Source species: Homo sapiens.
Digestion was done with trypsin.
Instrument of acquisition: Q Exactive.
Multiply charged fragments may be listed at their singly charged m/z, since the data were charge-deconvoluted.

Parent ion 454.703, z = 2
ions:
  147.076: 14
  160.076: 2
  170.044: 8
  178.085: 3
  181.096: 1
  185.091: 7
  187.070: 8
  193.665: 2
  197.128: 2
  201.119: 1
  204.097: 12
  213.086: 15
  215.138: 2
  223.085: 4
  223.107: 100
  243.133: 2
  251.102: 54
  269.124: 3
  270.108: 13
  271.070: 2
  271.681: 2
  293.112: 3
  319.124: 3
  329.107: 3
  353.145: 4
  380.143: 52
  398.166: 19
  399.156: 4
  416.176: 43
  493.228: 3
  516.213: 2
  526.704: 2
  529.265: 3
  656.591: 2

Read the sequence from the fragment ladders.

Precursor record: m/z 454.703 | charge 2+ | neutral mass 907.391 Da.

The y ladder begins at 19.018 (water plus a proton) and is read from the C-terminus:
y1 147.076: +128.058 = Q
y2 204.097: +57.021 = G
y3 319.124: +115.027 = D
y4 416.176: +97.052 = P
y5 529.265: +113.089 = L/I
Delta (MH+ - last y): 379.13 = an open gap

b series read N-terminus first; origin at a proton (1.007):
b2 251.102: +250.095 = a gap (could be C + F, or S + Y, in either order)
b3 380.143: +129.041 = E
b4 493.228: +113.085 = L/I

These singly charged ions give only part of the sequence: {250.095}ELPDGQ. Any L could be I.

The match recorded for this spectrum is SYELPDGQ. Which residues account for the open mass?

SY weighs 250.095, for the gap of 250.095.
Calculated mass 907.392 Da; observed 907.391 Da.

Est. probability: 0.99
Matched peaks: 147.076 is y1, 185.091 is int PD-CO, 187.070 is y2-NH3, 204.097 is y2, 213.086 is int PD, 215.138 is int EL-CO, 223.107 is a2, 243.133 is int EL, 251.102 is b2, 270.108 is int PDG, 293.112 is int YE, 319.124 is y3, 380.143 is b3, 398.166 is y4-H2O, 416.176 is y4, 493.228 is b4, 529.265 is y5